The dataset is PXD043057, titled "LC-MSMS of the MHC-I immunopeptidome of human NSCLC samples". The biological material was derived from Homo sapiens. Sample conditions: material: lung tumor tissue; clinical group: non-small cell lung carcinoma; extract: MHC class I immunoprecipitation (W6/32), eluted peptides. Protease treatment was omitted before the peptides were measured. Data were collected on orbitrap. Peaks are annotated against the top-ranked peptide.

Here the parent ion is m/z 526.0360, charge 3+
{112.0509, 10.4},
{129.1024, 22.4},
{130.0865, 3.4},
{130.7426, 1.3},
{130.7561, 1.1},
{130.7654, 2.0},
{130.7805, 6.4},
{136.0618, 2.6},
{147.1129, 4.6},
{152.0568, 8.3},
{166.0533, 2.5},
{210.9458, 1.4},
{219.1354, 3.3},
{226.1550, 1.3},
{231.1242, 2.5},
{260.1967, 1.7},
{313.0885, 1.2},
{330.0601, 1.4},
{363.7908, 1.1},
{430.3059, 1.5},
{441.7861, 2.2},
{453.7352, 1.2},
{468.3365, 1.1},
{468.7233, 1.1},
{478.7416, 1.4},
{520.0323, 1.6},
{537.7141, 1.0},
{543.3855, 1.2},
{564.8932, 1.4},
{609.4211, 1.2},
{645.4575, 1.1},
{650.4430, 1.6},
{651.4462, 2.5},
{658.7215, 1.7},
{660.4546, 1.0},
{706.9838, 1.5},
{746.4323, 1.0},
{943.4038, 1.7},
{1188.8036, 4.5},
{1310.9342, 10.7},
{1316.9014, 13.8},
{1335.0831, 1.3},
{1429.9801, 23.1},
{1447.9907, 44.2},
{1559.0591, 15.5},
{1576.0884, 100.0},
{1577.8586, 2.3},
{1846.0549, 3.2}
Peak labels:
147.1129  y1+ +K
260.1967  y2+ +L
430.3059  y4+ +AV
543.3855  y5+ +L
1310.9342  y11+
1447.9907  y12+ +H
609.4211  b10++
1316.9014  b11+ +V
1429.9801  b12+ +L
129.1024  y1-H2O+
130.0865  y1-NH3+
564.8932  b9-H2O++
650.4430  b11-NH3++
706.9838  b12-NH3++
520.0323  prec-H2O+++
1576.0884  prec+
Likeliest peptide: KHKRKKVKLAVLK
Probability correct: 0.99
Mods: none | Elemental formula: C73H138N24O14 | Intensity explained: 72% | Bond coverage: 7 of 12 | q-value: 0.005 | From protein: Ubiquitin-ribosomal protein eS31 fusion protein (RPS27A, P62979) | Protein positions: 92-104 | Protein's organism: Homo sapiens | Residues the ladder does not order: K3-K8